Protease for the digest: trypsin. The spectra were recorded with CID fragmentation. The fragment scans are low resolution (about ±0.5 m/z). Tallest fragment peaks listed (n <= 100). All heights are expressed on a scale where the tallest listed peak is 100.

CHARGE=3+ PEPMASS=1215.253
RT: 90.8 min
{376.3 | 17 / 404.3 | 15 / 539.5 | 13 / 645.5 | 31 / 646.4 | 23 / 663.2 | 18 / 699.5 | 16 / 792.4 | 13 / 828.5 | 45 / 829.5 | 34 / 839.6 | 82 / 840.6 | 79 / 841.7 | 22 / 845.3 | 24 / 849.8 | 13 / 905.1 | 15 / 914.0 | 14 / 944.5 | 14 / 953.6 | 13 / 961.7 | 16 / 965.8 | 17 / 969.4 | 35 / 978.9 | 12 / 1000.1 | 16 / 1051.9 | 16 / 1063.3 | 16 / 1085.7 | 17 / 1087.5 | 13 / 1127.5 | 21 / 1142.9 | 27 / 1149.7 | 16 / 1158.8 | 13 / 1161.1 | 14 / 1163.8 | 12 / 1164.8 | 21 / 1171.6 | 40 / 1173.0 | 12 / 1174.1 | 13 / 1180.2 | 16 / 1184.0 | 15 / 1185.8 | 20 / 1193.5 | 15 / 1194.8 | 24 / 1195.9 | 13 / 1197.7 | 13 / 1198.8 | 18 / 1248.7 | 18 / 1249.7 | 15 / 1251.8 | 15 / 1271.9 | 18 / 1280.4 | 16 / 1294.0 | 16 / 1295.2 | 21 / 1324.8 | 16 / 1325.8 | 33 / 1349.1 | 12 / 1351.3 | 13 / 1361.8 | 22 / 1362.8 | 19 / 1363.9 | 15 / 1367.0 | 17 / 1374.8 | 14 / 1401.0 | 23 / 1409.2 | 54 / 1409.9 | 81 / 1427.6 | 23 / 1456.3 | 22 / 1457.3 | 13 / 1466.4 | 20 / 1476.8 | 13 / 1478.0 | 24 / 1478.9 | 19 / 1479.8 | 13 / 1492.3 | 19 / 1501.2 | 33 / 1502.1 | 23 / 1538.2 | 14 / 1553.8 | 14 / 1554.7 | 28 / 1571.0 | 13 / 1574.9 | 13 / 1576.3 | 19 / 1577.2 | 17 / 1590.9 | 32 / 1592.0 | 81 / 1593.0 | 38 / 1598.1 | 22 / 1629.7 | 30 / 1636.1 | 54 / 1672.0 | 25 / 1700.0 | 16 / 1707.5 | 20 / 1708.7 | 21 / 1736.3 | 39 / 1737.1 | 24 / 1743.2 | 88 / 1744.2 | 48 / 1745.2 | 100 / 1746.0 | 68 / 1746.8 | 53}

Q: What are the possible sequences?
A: (tmtpro)-AYC(cam)EPC(cam)YINTLEQC(cam)NVC(cam)SK(tmtpro)PIMER
Probability correct: 99%

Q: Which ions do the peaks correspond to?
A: 828.5 [b(4)+], 645.5 [y(5)+], 1164.8 [y(7)+], 1198.8 [y(17)++], 1248.7 [b(7)+], 376.3 [b(1)+], 699.5 [b(3)+], 1280.4 [y(18)++], 1324.8 [y(8)+], 1249.7 [b(7)+ 13C], 539.5 [y(6)++ or b(2)+]

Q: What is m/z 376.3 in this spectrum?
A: The signal at m/z 376.3 is annotated b(1)+: the first residue (A), charge 1+.

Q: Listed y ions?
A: y5, y7, y8, y17 and y18.

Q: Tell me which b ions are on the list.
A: b1, b3, b4 and b7.

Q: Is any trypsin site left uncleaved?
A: None present.